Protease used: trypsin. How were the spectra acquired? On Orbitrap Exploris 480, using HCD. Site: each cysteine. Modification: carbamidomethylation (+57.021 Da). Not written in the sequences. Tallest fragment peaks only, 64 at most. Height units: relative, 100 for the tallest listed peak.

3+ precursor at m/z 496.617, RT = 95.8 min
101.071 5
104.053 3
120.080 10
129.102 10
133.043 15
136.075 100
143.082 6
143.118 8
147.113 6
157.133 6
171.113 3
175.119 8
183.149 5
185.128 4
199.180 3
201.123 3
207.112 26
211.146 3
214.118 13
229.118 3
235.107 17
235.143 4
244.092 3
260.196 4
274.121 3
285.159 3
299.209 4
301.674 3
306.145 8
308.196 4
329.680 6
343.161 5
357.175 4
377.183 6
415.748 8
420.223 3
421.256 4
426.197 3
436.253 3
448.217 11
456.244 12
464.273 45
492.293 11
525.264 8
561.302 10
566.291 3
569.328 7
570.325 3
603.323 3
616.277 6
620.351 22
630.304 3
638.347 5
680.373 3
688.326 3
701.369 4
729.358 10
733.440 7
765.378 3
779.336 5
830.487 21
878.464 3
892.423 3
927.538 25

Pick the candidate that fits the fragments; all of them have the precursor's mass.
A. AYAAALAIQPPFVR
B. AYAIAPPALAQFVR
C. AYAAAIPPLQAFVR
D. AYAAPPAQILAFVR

Option C: AYAAAIPPLQAFVR.

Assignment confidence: high, 99%
Labelled peaks: 175.119 is y1 +R, 421.256 is y3 +FV, 492.293 is y4 +A, 620.351 is y5 +Q, 733.440 is y6 +L, 830.487 is y7 +P, 415.748 is y7++, 927.538 is y8 +P, 464.273 is y8++, 235.107 is b2 +AY, 306.145 is b3 +A, 377.183 is b4 +A, 448.217 is b5 +A, 561.302 is b6 +I, 603.323 is y5-NH3, 207.112 is a2, 420.223 is a5, 143.082 is int(AA), 157.133 is int(AI-CO), 183.149 is int(IP-CO), 185.128 is int(AI), 211.146 is int(IP), 214.118 is int(AAA), 308.196 is int(IPP), 436.253 is int(PPLQ), 101.071 is imm(Q), 120.080 is imm(F), 136.075 is imm(Y)